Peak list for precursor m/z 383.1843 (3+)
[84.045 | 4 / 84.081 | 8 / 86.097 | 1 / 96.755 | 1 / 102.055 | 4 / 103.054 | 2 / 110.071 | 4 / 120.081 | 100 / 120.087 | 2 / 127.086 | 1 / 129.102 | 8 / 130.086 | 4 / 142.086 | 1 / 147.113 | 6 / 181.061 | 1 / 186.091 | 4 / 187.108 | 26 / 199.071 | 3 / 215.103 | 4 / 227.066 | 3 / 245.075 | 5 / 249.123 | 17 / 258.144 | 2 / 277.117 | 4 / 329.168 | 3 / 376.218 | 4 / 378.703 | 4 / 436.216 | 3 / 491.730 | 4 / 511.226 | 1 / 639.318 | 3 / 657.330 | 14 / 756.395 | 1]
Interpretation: FEDVGSHTQK (almost certain)
Mods: none | Monoisotopic mass: 1146.5306 Da | Bond coverage: 5 of 9 | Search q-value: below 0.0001 | Source protein: Aminopeptidase (TRIADDRAFT_35766, B3RU54) | Residues: 692-701 | Order not fixed by the main ion series: F1-E2, G5-H7, T8-Q9
Ions assigned: imm F (120.08); int. DV-CO (187.11); a2 (249.12); y6 (657.33); imm K-NH3 (84.08); y1-H2O (129.10); y1 (147.11); int. ED (245.08); y7++ (378.70); imm H (110.07); y3 (376.22); imm E-H2O (84.05); b2 (277.12); y1-NH3 (130.09); int. DV (215.10); y9-H2O++ (491.73); imm E (102.06); y6++ (329.17); int. ED-H2O (227.07); y8++ (436.22); y6-H2O (639.32); y2-NH3 (258.14); y7 (756.40)

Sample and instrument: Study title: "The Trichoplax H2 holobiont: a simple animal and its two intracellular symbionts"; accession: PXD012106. Sample origin: Trichoplax sp. H2. Sample details: material: whole animals. The protease used was trypsin. Peptides were fragmented with HCD and the spectra were recorded on Q Exactive.